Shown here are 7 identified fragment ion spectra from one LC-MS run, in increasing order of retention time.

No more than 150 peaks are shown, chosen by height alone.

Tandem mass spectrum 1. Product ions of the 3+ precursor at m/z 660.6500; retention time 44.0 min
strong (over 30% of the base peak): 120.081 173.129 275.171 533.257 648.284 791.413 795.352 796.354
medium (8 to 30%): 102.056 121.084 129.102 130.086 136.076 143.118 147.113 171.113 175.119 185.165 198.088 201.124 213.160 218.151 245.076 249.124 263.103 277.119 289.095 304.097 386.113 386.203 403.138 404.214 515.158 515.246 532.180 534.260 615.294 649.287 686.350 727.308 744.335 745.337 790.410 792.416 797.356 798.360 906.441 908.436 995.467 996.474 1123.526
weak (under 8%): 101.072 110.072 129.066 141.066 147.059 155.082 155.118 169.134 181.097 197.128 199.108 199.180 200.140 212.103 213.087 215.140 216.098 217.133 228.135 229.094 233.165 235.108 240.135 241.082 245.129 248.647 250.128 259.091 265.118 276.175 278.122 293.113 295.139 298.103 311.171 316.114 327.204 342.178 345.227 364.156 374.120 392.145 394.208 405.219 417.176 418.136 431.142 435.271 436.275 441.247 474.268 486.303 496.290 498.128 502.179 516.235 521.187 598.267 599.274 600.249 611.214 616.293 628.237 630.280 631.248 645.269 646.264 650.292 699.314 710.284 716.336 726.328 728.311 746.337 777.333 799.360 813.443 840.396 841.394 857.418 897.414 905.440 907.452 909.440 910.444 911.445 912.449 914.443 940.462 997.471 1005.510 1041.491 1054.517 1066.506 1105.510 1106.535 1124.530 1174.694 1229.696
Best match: [Carbamyl]-VLNNMEIGASLFDEEGAK
Confidence: 0.99
Elemental formula: C84H134N22O31S
Monoisotopic mass: 1978.9306 Da
Bond coverage: 13 of 17
Organism: Homo sapiens
Order not fixed by the main ion series: V1-M5
Assignments: 101.07 is internal-GA-CO, 102.06 is imm E, 120.08 is imm F, 121.08 is imm F isotope, 129.07 is internal-GA, 129.10 is y1-H2O, 130.09 is y1-NH3, 143.12 is internal-IG-CO, 147.11 is y1, 171.11 is internal-IG, 198.09 is internal-GAS-H2O, 200.14 is y2-H2O, 201.12 is y2-NH3, 216.10 is internal-GAS, 218.15 is y2, 228.14 is internal-LN, 229.09 is internal-NN, 235.11 is internal-FD-CO, 241.08 is internal-EE-H2O, 245.08 is internal-DE, 259.09 is internal-EE, 263.10 is internal-FD, 275.17 is y3, 276.18 is y3 isotope, 298.10 is internal-EEG-H2O, 316.11 is internal-EEG, 342.18 is internal-LNN, 374.12 is internal-DEE, 386.20 is y4-H2O, 392.15 is internal-FDE, 404.21 is y4, 405.22 is y4 isotope, 431.14 is internal-DEEG, 515.25 is y5-H2O, 516.24 is y5-NH3, 521.19 is internal-FDEE, 533.26 is y5, 534.26 is y5 isotope, 598.27 is b5-NH3, 599.27 is b5-NH3 isotope, 615.29 is b5, 616.29 is b5 isotope, 648.28 is y6, 649.29 is y6 isotope, 650.29 is y6 2nd isotope, 716.34 is a6, 726.33 is b6-H2O, 727.31 is b6-NH3, 728.31 is b6-NH3 isotope, 744.34 is b6, 745.34 is b6 isotope, 746.34 is b6 2nd isotope, 795.35 is y7, 796.35 is y7 isotope, 797.36 is y7 2nd isotope, 798.36 is y7 3rd isotope, 840.40 is b7-NH3, 841.39 is b7-NH3 isotope, 857.42 is b7, 897.41 is b8-NH3, 908.44 is y8, 909.44 is y8 isotope, 910.44 is y8 2nd isotope, 914.44 is b8, 995.47 is y9, 996.47 is y9 isotope, 997.47 is y9 2nd isotope, 1066.51 is y10, 1105.51 is y11-H2O, 1123.53 is y11, 1124.53 is y11 isotope

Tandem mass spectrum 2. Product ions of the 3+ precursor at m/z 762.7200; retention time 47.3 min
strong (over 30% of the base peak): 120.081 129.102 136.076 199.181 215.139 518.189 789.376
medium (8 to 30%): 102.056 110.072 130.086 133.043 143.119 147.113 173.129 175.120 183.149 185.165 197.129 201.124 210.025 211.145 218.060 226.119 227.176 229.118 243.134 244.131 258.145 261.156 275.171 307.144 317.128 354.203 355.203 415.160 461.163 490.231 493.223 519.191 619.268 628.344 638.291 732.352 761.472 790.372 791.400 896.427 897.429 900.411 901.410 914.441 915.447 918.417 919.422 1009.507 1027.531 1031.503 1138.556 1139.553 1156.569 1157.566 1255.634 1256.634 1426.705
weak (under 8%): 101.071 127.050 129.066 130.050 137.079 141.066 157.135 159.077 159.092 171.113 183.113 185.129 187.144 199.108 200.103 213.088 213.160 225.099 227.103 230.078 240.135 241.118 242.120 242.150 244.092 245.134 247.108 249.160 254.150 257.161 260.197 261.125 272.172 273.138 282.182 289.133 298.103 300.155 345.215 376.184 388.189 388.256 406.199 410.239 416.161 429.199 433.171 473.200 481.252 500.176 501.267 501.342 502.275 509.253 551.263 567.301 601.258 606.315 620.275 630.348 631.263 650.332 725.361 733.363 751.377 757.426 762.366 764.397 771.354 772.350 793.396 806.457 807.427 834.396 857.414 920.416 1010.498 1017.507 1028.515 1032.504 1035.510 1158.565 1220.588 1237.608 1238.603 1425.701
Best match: ELYLSHNGIEVIEGLENN[Deamidated]NK
Confidence: 0.85
Elemental formula: C99H156N26O36
Monoisotopic mass: 2285.1176 Da
Bond coverage: 16 of 19
Organism: Homo sapiens
Order not fixed by the main ion series: E1-L2, L4-S5, H6-N7
Assignments: 102.06 is a1, 110.07 is imm H, 129.10 is y1-H2O, 130.09 is y1-NH3, 136.08 is imm Y, 137.08 is imm Y isotope, 143.12 is internal-GI-CO, 147.11 is y1, 171.11 is internal-GI, 173.13 is internal-LS-CO, 183.11 is internal-LS-H2O, 185.17 is internal-VI-CO, 201.12 is internal-LS, 213.16 is internal-VI, 215.14 is a2, 225.10 is internal-SH, 229.12 is internal-EV, 230.08 is internal-NN[Deamidated], 243.13 is b2, 244.09 is internal-EN, 244.13 is y2-NH3, 261.16 is y2, 300.16 is internal-GIE, 376.18 is y3, 388.19 is b3-H2O, 406.20 is b3, 429.20 is internal-EGLE, 473.20 is y4-NH3, 490.23 is y4, 501.27 is b4-H2O, 601.26 is y5-H2O, 606.32 is b5, 619.27 is y5, 620.28 is y5 isotope, 725.36 is b6-H2O, 732.35 is y6, 771.35 is y7-H2O, 772.35 is y7-NH3, 789.38 is y7, 857.41 is b7, 896.43 is b8-H2O, 897.43 is b8-H2O isotope, 900.41 is y8-H2O, 901.41 is y8-H2O isotope, 914.44 is b8, 915.45 is b8 isotope, 918.42 is y8, 919.42 is y8 isotope, 1009.51 is b9-H2O, 1027.53 is b9, 1031.50 is y9, 1032.50 is y9 isotope, 1138.56 is b10-H2O, 1139.55 is b10-H2O isotope, 1156.57 is b10, 1157.57 is b10 isotope, 1158.57 is b10 2nd isotope, 1237.61 is b11-H2O, 1238.60 is b11-NH3, 1255.63 is b11, 1256.63 is b11 isotope

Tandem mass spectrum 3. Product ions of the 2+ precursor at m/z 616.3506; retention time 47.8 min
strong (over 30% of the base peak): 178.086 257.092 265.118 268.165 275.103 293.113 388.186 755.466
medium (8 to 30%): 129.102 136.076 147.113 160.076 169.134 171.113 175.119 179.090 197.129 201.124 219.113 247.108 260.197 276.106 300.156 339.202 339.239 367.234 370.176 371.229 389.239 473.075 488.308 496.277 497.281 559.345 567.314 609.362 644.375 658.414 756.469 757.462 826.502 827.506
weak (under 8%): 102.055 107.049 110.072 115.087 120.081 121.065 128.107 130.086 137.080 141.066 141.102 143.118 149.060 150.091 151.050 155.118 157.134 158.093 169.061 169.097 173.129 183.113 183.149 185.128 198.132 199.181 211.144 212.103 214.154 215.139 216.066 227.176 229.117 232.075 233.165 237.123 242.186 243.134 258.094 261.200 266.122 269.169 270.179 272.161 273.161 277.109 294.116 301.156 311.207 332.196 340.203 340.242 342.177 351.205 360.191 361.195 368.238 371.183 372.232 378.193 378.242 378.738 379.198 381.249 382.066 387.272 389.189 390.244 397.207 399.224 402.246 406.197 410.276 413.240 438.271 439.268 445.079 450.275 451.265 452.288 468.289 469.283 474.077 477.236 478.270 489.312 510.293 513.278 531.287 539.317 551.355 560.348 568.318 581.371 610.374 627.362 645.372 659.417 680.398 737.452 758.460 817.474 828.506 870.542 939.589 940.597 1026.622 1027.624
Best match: [Acetyl]-YSLAPVAVELK
Confidence: 0.99
Elemental formula: C58H94N12O17
Monoisotopic mass: 1230.6860 Da
Bond coverage: 10 of 10
Organism: Homo sapiens
Order not fixed by the main ion series: none
Assignments: 102.06 is imm E, 129.10 is y1-H2O, 130.09 is y1-NH3, 136.08 is imm Y, 137.08 is imm Y isotope, 141.10 is internal-AP-CO, 143.12 is internal-VA-CO, 147.11 is y1, 157.13 is internal-LA-CO, 169.10 is internal-AP, 169.13 is internal-PV-CO, 171.11 is internal-VA, 173.13 is internal-SL-CO, 178.09 is a1, 179.09 is a1 isotope, 183.11 is internal-SL-H2O, 185.13 is internal-LA, 197.13 is internal-PV, 198.13 is internal-PV isotope, 201.12 is internal-SL, 215.14 is internal-EL-CO, 229.12 is internal-VE, 242.19 is y2-H2O, 243.13 is internal-EL, 260.20 is y2, 261.20 is y2 isotope, 265.12 is a2, 266.12 is a2 isotope, 268.17 is internal-APV, 269.17 is internal-APV isotope, 270.18 is internal-VAV, 272.16 is internal-SLA, 275.10 is b2-H2O, 276.11 is b2-H2O isotope, 277.11 is b2-H2O 2nd isotope, 293.11 is b2, 294.12 is b2 isotope, 300.16 is internal-AVE, 339.20 is internal-APVA, 340.20 is internal-APVA isotope, 367.23 is internal-PVAV, 368.24 is internal-PVAV isotope, 371.23 is y3-H2O, 372.23 is y3-H2O isotope, 381.25 is internal-LAPV, 388.19 is b3-H2O, 389.19 is b3-H2O isotope, 389.24 is y3, 390.24 is y3 isotope, 399.22 is internal-VAVE, 406.20 is b3, 413.24 is internal-AVEL, 477.24 is b4, 488.31 is y4, 489.31 is y4 isotope, 496.28 is internal-PVAVE, 497.28 is internal-PVAVE isotope, 559.35 is y5, 560.35 is y5 isotope, 609.36 is internal-PVAVEL, 658.41 is y6, 659.42 is y6 isotope, 737.45 is y7-H2O, 755.47 is y7, 756.47 is y7 isotope, 826.50 is y8, 827.51 is y8 isotope, 828.51 is y8 2nd isotope, 939.59 is y9, 940.60 is y9 isotope, 1026.62 is y10, 1027.62 is y10 isotope

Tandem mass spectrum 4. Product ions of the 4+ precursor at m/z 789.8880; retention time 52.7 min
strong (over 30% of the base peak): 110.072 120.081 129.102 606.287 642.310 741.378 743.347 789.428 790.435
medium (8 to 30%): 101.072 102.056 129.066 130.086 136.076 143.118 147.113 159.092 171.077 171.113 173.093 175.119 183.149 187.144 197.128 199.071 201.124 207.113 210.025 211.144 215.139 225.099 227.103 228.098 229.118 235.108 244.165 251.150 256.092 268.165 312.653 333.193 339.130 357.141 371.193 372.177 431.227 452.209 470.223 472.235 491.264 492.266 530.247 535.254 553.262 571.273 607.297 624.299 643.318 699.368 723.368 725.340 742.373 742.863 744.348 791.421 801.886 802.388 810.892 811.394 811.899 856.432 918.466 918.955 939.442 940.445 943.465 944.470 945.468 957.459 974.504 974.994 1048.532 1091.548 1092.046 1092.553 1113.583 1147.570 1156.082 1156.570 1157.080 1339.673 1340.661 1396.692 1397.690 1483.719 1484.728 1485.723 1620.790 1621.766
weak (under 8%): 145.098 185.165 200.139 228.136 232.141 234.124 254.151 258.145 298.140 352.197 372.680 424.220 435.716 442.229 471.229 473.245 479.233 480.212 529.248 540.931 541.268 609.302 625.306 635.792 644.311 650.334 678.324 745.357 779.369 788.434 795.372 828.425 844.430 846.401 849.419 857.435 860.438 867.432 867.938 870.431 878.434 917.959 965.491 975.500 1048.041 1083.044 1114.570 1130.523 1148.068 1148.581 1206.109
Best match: [Acetyl]-M[Oxidation]NGTLTAVESFLTIHSGPEGLSIHDGTWK
Confidence: 0.99
Elemental formula: C139H214N36O46S
Monoisotopic mass: 3155.5234 Da
Bond coverage: 18 of 28
Organism: Homo sapiens
Order not fixed by the main ion series: M1-V8, P18-E19, G20-L21, G26-T27
Assignments: 102.06 is imm E, 110.07 is imm H, 120.08 is imm F, 129.10 is y1-H2O, 130.09 is y1-NH3, 143.12 is internal-AV-CO, 145.10 is internal-TA-CO, 147.11 is y1, 159.09 is imm W, 171.11 is internal-AV, 173.09 is internal-TA, 187.14 is internal-TL-CO, 197.13 is internal-TL-H2O, 201.12 is internal-LS, 207.11 is internal-SF-CO, 215.14 is internal-TL, 225.10 is internal-HS, 227.10 is internal-PE, 229.12 is internal-VE, 235.11 is internal-SF, 251.15 is internal-IH, 258.15 is internal-GLS, 333.19 is y2, 352.20 is internal-TIH, 372.18 is y6++, 372.68 is y6++ isotope, 472.24 is y8++, 473.25 is y4-H2O, 491.26 is y4, 492.27 is y4 isotope, 540.93 is y15+++, 541.27 is y15+++ isotope, 606.29 is y5, 725.34 is y6-H2O, 743.35 is y6, 744.35 is y6 isotope, 745.36 is y6 2nd isotope, 801.89 is y15-H2O++, 802.39 is y15-H2O++ isotope, 810.89 is y15++, 811.39 is y15++ isotope, 811.90 is y15++ 2nd isotope, 846.40 is b8, 856.43 is y7, 857.44 is y7 isotope, 867.43 is y16++, 867.94 is y16++ isotope, 917.96 is y17++, 918.47 is y17++ isotope, 943.47 is y8, 944.47 is y8 isotope, 945.47 is y8 2nd isotope, 965.49 is y18-H2O++, 974.50 is y18++, 1048.04 is y19++, 1083.04 is y20-NH3++, 1091.55 is y20++, 1092.05 is y20++ isotope, 1092.55 is y20++ 2nd isotope, 1113.58 is y10, 1147.57 is y21-NH3++, 1148.07 is y21-NH3++ isotope, 1156.08 is y21++, 1339.67 is y12, 1396.69 is y13, 1397.69 is y13 isotope, 1483.72 is y14, 1484.73 is y14 isotope, 1485.72 is y14 2nd isotope, 1620.79 is y15

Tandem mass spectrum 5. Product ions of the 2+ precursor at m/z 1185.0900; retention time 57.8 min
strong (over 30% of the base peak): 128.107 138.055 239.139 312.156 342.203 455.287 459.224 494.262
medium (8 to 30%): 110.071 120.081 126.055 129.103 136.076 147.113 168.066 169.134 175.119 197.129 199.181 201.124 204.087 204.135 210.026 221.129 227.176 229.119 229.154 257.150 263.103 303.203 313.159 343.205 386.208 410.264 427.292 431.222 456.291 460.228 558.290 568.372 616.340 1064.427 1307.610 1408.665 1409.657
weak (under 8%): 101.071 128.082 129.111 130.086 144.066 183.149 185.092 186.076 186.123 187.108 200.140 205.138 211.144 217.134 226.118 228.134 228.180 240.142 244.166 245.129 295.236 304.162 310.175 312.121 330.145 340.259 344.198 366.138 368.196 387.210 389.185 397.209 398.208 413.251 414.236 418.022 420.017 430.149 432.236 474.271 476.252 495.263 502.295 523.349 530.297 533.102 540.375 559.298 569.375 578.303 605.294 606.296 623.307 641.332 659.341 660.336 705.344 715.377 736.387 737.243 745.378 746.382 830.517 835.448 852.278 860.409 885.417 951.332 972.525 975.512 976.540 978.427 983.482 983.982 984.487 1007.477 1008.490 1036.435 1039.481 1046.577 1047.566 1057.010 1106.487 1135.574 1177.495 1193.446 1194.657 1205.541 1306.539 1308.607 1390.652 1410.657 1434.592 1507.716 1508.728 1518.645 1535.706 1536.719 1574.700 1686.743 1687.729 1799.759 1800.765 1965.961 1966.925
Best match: [Acetyl]-ITFPVDFVTGDKFDENAQVGK
Confidence: 0.99
Elemental formula: C108H161N25O35
Monoisotopic mass: 2368.1587 Da
Bond coverage: 16 of 20
Organism: Homo sapiens
Order not fixed by the main ion series: I1-T2, P4-V5, G10-D11, A17-Q18
Assignments: 101.07 is imm Q, 120.08 is imm F, 128.11 is a1, 129.10 is y1-H2O, 129.11 is a1 isotope, 130.09 is y1-NH3, 147.11 is y1, 186.12 is y2-H2O, 187.11 is y2-NH3, 204.14 is y2, 205.14 is y2 isotope, 229.15 is a2, 239.14 is b2-H2O, 240.14 is b2-H2O isotope, 257.15 is b2, 303.20 is y3, 312.16 is internal-PVD, 313.16 is internal-PVD isotope, 344.20 is internal-FPV, 386.21 is b3-H2O, 387.21 is b3-H2O isotope, 413.25 is y4-H2O, 414.24 is y4-NH3, 459.22 is internal-FPVD, 460.23 is internal-FPVD isotope, 502.30 is y5, 558.29 is internal-PVDFV, 559.30 is internal-PVDFV isotope, 616.34 is y6, 659.34 is internal-PVDFVT, 715.38 is b6, 745.38 is y7, 746.38 is y7 isotope, 860.41 is y8, 885.42 is y16++, 983.48 is y18++, 1007.48 is y9, 1057.01 is y19++, 1135.57 is y10, 1307.61 is y12, 1308.61 is y12 isotope, 1390.65 is y13-H2O, 1408.67 is y13, 1409.66 is y13 isotope, 1410.66 is y13 2nd isotope, 1507.72 is y14, 1508.73 is y14 isotope, 1965.96 is y18

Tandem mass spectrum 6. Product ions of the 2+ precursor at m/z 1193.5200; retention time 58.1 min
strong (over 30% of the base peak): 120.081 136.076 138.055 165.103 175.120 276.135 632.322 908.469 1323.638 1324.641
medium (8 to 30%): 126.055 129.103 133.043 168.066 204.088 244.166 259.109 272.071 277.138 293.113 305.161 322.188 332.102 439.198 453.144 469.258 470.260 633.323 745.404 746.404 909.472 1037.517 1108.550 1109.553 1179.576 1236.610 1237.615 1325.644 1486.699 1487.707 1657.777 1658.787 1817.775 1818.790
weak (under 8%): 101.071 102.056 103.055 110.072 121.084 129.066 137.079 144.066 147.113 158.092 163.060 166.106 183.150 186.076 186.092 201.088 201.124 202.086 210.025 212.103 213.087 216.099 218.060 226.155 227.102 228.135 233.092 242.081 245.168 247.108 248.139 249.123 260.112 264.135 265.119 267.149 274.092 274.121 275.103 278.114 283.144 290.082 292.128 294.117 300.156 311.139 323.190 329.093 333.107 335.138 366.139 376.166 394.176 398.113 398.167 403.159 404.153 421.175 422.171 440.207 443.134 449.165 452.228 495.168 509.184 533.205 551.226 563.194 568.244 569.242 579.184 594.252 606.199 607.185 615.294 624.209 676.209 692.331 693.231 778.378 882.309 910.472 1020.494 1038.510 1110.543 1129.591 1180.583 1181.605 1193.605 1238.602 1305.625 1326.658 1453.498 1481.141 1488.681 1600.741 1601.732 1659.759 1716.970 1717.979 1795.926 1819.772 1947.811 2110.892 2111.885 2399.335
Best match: FQYEC[Carbamidomethyl]GNYSGAAEYLYFFR selected as M+1
Confidence: 0.90
Elemental formula: C112H145N25O32S
Monoisotopic mass: 2384.0208 Da
Bond coverage: 17 of 18
Organism: Homo sapiens
Order not fixed by the main ion series: F1-Q2
Assignments: 101.07 is imm Q, 102.06 is imm E, 120.08 is imm F, 121.08 is imm F isotope, 129.07 is internal-GA, 133.04 is imm C(cam), 136.08 is imm Y, 137.08 is imm Y isotope, 158.09 is y1-NH3, 175.12 is y1, 201.09 is internal-AE, 216.10 is internal-SGA, 218.06 is internal-C[Carbamidomethyl]G, 248.14 is a2, 259.11 is b2-NH3, 260.11 is b2-NH3 isotope, 264.14 is internal-QY-CO, 265.12 is internal-YE-CO, 272.07 is internal-EC[Carbamidomethyl]-H2O, 275.10 is internal-YE-H2O, 276.14 is b2, 277.14 is b2 isotope, 278.11 is internal-NY, 283.14 is internal-YF-CO, 290.08 is internal-EC[Carbamidomethyl], 292.13 is internal-QY, 293.11 is internal-YE, 294.12 is internal-YE isotope, 305.16 is y2-NH3, 311.14 is internal-YF, 322.19 is y2, 323.19 is y2 isotope, 332.10 is internal-C[Carbamidomethyl]GN, 333.11 is internal-C[Carbamidomethyl]GN isotope, 335.14 is internal-GNY, 421.18 is internal-QYE, 422.17 is b3-NH3, 439.20 is b3, 452.23 is y3-NH3, 453.14 is internal-YEC[Carbamidomethyl], 469.26 is y3, 470.26 is y3 isotope, 495.17 is internal-C[Carbamidomethyl]GNY, 568.24 is b4, 569.24 is b4 isotope, 615.29 is y4-NH3, 632.32 is y4, 633.32 is y4 isotope, 745.40 is y5, 746.40 is y5 isotope, 882.31 is b7-NH3, 908.47 is y6, 909.47 is y6 isotope, 910.47 is y6 2nd isotope, 1020.49 is y7-NH3, 1037.52 is y7, 1108.55 is y8, 1109.55 is y8 isotope, 1179.58 is y9, 1180.58 is y9 isotope, 1236.61 is y10, 1237.62 is y10 isotope, 1305.63 is y11-H2O, 1323.64 is y11, 1324.64 is y11 isotope, 1325.64 is y11 2nd isotope, 1326.66 is y11 3rd isotope, 1486.70 is y12, 1487.71 is y12 isotope, 1600.74 is y13, 1601.73 is y13 isotope, 1657.78 is y14, 1658.79 is y14 isotope, 1817.78 is y15, 1818.79 is y15 isotope

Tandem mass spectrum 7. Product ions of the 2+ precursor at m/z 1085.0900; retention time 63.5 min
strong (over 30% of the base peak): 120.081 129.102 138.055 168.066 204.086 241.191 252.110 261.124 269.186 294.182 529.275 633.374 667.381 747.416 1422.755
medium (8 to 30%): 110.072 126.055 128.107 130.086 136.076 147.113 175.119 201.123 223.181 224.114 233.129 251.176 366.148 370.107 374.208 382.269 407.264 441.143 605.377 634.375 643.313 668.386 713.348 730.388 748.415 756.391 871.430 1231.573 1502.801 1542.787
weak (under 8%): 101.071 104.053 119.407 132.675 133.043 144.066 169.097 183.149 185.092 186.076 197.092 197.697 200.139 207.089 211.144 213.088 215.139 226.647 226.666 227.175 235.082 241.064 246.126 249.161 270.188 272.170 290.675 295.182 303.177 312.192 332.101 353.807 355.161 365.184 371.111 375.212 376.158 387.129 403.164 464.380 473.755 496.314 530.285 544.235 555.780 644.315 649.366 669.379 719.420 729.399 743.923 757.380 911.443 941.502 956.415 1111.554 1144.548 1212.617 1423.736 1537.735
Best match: [Acetyl]-LILNHNPLTTVEDPYLFK
Confidence: 0.90
Elemental formula: C102H157N23O29
Monoisotopic mass: 2168.1518 Da
Bond coverage: 12 of 17
Order not fixed by the main ion series: L1-I2, P7-L8, T10-V11, E12-D13, P14-Y15
Assignments: 110.07 is imm H, 120.08 is imm F, 128.11 is a1, 129.10 is y1-H2O, 130.09 is y1-NH3, 136.08 is imm Y, 147.11 is y1, 241.19 is a2, 251.18 is b2-H2O, 269.19 is b2, 270.19 is b2 isotope, 294.18 is y2, 295.18 is y2 isotope, 312.19 is internal-PLT, 374.21 is internal-PYL, 375.21 is internal-PYL isotope, 382.27 is b3, 407.26 is y3, 496.31 is b4, 605.38 is a5, 633.37 is b5, 634.38 is b5 isotope, 667.38 is y5, 668.39 is y5 isotope, 719.42 is a6, 729.40 is b6-H2O, 730.39 is b6-NH3, 747.42 is b6, 748.42 is b6 isotope, 911.44 is y7, 1111.55 is y9, 1212.62 is y10, 1422.76 is y12, 1502.80 is b13

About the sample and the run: The sample was obtained from Homo sapiens. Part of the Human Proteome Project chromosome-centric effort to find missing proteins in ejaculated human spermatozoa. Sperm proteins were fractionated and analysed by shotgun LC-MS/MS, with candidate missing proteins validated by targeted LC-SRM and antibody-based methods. Conditions of this sample: material: ejaculated spermatozoa. Peptides were generated by digestion with trypsin. Note that fragmentation was by HCD.